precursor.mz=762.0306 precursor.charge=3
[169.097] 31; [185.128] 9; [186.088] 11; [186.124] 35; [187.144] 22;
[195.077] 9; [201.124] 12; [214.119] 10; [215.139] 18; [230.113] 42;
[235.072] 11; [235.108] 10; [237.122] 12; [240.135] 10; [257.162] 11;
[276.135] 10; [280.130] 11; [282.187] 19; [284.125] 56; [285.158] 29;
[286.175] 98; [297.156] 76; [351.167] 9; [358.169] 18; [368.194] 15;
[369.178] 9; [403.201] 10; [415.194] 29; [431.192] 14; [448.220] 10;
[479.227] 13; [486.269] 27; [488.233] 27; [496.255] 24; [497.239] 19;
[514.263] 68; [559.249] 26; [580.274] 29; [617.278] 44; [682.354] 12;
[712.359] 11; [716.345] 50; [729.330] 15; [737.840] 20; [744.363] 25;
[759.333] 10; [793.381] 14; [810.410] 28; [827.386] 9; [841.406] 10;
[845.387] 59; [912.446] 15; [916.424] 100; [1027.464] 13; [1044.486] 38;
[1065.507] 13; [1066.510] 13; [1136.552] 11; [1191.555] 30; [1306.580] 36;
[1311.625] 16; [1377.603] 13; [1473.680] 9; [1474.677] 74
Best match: TQQGVPAQPADFQAEVESDTR(+10)
Confidence: 99%
Elemental formula: C89[13C]6H148N24[15N]4O37
Explained intensity: 76%
Bonds covered: 17 of 20
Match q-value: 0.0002
Protein's organism: Homo sapiens
Neutral mass: 2283.070 Da
Order not shown by the fragments: T1-Q2, P6-A7, S18-D19
Explained peaks: y1 at 185.128; y2 at 286.175; y4 at 488.233; y5 at 617.278; y6 at 716.345; y7 at 845.387; y8 at 916.424; y9 at 1044.486; y10 at 1191.555; y11 at 1306.580; y12 at 1377.603; y13 at 1474.677; y13(2+) at 737.840; b2 at 230.113; b3 at 358.169; b4 at 415.194; b5 at 514.263; b7 at 682.354; b8 at 810.410; y7-H2O at 827.386; y9-NH3 at 1027.464; y13-NH3(2+) at 729.330; b5-H2O at 496.255; b5-NH3 at 497.239; b8-NH3 at 793.381; a5 at 486.269; internal-PA at 169.097; internal-QG at 186.088; internal-FQ at 276.135; internal-PAD at 284.125; internal-QGV at 285.158; internal-PAQ at 297.156; internal-AQPA at 368.194; internal-PADF at 431.192; internal-PADFQ at 559.249; internal-PAQPAD at 580.274

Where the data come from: Sample: Homo sapiens. Recorded for this sample: strain: HAP1; material: cells; dose: 5 µM; time: 4 hours; extract: diGly (ubiquitin remnant) peptide enrichment. The proteins were cleaved with trypsin. MS/MS on Q Exactive Plus, fragmentation by HCD.